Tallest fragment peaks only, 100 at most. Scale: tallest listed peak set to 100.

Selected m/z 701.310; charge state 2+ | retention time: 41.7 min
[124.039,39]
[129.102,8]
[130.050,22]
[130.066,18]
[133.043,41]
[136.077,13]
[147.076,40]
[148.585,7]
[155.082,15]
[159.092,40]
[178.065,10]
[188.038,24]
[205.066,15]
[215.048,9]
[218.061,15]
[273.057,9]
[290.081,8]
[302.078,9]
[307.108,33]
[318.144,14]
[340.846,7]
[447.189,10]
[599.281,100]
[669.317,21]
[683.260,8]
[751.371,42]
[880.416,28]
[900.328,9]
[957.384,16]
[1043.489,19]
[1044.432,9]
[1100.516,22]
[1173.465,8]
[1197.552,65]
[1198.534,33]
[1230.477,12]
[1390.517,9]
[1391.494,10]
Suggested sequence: GM[+15.9949]PGYEGYLNER
How sure: 90%
Mods: oxidation on M2 | Elemental formula: C60H88N16O21S | Intensity explained: 40% | Cleavages seen: 5 of 11 | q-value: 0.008 | Stretches of unproven order: G1-M2, G7-R12
Assigned peaks:
m/z 136.08: imm Y
m/z 205.07: b2
m/z 318.14: internal-PGY
m/z 447.19: internal-PGYE
m/z 599.28: y10^2
m/z 751.37: y6
m/z 880.42: y7
m/z 1043.49: y8
m/z 1100.52: y9
m/z 1197.55: y10

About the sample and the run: The study covers Lathyrus oleraceus and Aspergillus oryzae RIB40. Recorded for this sample: material: aqueous extract of colonized pea; time: 7 days; medium: whole yellow pea (solid-state fermentation). Proteolytic enzyme: trypsin. Data were collected on Orbitrap Exploris 480.